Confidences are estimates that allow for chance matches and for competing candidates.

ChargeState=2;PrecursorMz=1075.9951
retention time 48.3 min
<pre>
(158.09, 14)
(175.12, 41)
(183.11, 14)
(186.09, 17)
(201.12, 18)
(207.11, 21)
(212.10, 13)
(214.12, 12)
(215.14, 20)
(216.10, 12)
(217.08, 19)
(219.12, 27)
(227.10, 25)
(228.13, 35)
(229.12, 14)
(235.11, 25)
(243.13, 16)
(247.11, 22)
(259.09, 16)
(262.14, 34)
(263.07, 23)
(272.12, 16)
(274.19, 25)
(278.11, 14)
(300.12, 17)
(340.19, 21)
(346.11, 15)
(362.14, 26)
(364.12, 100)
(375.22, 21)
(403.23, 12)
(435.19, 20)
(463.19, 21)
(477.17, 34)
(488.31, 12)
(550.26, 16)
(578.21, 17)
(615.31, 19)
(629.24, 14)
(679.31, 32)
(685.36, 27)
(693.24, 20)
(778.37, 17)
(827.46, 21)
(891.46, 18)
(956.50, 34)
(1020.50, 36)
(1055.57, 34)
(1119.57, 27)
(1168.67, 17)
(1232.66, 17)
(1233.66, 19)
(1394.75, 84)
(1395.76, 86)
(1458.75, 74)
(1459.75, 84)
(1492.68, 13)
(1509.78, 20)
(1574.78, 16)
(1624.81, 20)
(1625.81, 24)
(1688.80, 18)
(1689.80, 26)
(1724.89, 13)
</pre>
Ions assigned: 158.09: y1-NH3, 175.12: y1, 217.08: b2, 274.19: y2, 300.12: b3-CH4SO, 340.19: int PEL, 346.11: b3-H2O, 362.14: int DM(ox)V, 364.12: b3, 403.23: y3, 435.19: a4, 463.19: b4, 477.17: int DM(ox)VD, 550.26: y4, 578.21: b5, 615.31: y5-CH4SO, 629.24: b6-CH4SO, 679.31: y5, 693.24: b6, 778.37: y6, 827.46: y7-CH4SO, 891.46: y7, 956.50: y8-CH4SO, 1020.50: y8, 1055.57: y9-CH4SO, 1119.57: y9, 1232.66: y10, 1233.66: y10 M+1, 1394.75: y12-CH4SO, 1395.76: y12-CH4SO M+1, 1458.75: y12, 1459.75: y12 M+1, 1509.78: y13-CH4SO, 1624.81: y14-CH4SO, 1625.81: y14-CH4SO M+1, 1688.80: y14, 1689.80: y14 M+1
Top hit: TDM(ox)VDDPELVELVEM(ox)EVR (confident)
Chemical formula: C89H147N21O36S2
Calculated mass: 2149.9759 Da
Bonds covered: 15 of 17
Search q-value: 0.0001
Protein: Elongation factor Tu (tuf, B5Y989)
Location: 138-155
Organism: Coprothermobacter proteolyticus
Precursor neutral mass: 2149.976 Da
Residues whose order the peaks leave open: T1-D2, P7-E8

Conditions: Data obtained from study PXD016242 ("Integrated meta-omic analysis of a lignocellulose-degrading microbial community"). Conditions of this sample: organism: SEM1b microbial consortium (Ruminiclostridium thermocellum, Coprothermobacter proteolyticus, Methanothermobacter thermautotrophicus and others); material: cells from culture; medium: spruce cellulose medium; time: 18 h. The digest was prepared with trypsin. Instrument: Q Exactive; fragmentation: HCD.